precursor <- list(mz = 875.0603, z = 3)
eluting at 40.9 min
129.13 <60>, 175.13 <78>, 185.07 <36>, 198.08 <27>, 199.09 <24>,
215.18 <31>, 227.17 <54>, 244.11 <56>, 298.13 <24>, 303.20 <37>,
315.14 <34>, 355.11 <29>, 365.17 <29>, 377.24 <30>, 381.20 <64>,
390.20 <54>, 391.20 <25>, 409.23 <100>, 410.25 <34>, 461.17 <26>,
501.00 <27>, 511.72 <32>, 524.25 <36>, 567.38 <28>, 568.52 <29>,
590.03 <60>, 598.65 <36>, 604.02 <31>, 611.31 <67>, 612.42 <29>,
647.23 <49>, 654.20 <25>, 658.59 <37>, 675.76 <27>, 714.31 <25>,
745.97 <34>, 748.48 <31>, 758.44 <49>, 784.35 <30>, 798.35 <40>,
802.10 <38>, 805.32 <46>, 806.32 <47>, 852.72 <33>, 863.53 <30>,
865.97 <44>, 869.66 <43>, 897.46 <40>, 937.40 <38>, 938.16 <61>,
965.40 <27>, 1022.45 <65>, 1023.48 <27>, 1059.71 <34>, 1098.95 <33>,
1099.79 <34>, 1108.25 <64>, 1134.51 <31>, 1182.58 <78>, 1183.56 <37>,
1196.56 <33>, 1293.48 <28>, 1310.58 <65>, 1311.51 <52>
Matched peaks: y1 +R (175.13), y3 +TT (377.24), y4 +F (524.25), y5 +S (611.31), y6 +H (748.48), y7 +G (805.32), y8 +C(cam) (965.40), y9 +G (1022.45), y10 +C(cam) (1182.58), y11 +Q (1310.58), y14 2+ +TTV (806.32), y18 2+ (1059.71), y19 2+ +P (1108.25), b4 (409.23), b7 +PEY (798.35), b8 +V (897.46), y11-NH3 (1293.48), a3 (244.11), b4 M+1 (410.25), y5 M+1 (612.42), y9 M+1 (1023.48), y10 M+1 (1183.56), y11 M+1 (1311.51)
Assignment: TGIHPEYVDTTVQC(cam)GC(cam)GHSFTTR
Assignment confidence: firm
Mods: carbamidomethylation on C14 and carbamidomethylation on C16; Elemental formula: C110H167N33O38S2; Calculated mass: 2622.1591 Da; Precursor error: -0.0 ppm; Bonds covered: 15 of 22; Source protein: Large ribosomal subunit protein bL31 (rpmE, A0R215); Organism: Mycolicibacterium smegmatis; Observed mass: 2622.159 Da; Order taken from the database: T1-H4, E6-Y7, T10-V12

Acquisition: Source organism: Mycolicibacterium smegmatis. The sample: material: whole cells; medium: Middlebrook 7H9; time: mid-exponential phase (OD600 0.8); genotype: nagA deletion mutant. The proteins underwent trypsin digestion. MS used: Orbitrap Fusion. The fragment scans are low resolution (about ±0.5 m/z).